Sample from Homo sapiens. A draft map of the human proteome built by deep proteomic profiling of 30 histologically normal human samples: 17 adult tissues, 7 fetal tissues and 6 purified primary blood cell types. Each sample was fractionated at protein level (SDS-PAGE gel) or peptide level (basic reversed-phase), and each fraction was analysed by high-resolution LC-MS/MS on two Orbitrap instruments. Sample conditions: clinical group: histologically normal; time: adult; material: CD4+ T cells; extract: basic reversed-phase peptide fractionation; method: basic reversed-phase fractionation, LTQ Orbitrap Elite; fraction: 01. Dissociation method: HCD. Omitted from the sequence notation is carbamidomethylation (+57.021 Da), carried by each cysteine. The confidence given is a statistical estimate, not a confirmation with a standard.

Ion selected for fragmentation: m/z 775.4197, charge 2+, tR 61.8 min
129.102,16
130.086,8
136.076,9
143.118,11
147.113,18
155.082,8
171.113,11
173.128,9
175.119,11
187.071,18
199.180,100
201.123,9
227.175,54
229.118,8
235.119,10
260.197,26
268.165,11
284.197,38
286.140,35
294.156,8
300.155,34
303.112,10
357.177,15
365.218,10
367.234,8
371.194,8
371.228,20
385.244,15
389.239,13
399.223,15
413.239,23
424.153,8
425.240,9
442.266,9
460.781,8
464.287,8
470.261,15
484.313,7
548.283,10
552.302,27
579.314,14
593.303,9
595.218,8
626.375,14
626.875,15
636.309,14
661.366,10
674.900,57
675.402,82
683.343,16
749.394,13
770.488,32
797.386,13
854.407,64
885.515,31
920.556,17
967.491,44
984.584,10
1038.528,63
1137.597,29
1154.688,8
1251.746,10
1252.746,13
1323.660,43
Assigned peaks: 129.102 is y1-H2O, 130.086 is y1-NH3, 136.076 is immonium Y, 143.118 is int LG-CO, 147.113 is y1, 171.113 is int LG, 187.071 is int GE, 199.180 is a2, 201.123 is int EV-CO, 227.175 is b2, 229.118 is int EV, 260.197 is y2, 284.197 is b3, 286.140 is int GEV, 300.155 is int LGE, 303.112 is int GNM, 357.177 is int GEVA, 371.228 is y3-H2O, 385.244 is a4, 389.239 is y3, 399.223 is int LGEV, 413.239 is b4, 424.153 is int MYE, 552.302 is y4, 683.343 is y5, 797.386 is y6, 854.407 is y7, 967.491 is y8, 1038.528 is y9, 1137.597 is y10, 1323.660 is y12
Suggested sequence: LLGEVALGNMYELK
P(correct): 99%
Runners-up: none close
Mods: none
Chemical formula: C70H116N16O21S
Calculated monoisotopic mass: 1548.8222 Da
Error: +1.7 ppm
Protein: Poly [ADP-ribose] polymerase 1 (PARP1, P09874)
Protein's organism: Homo sapiens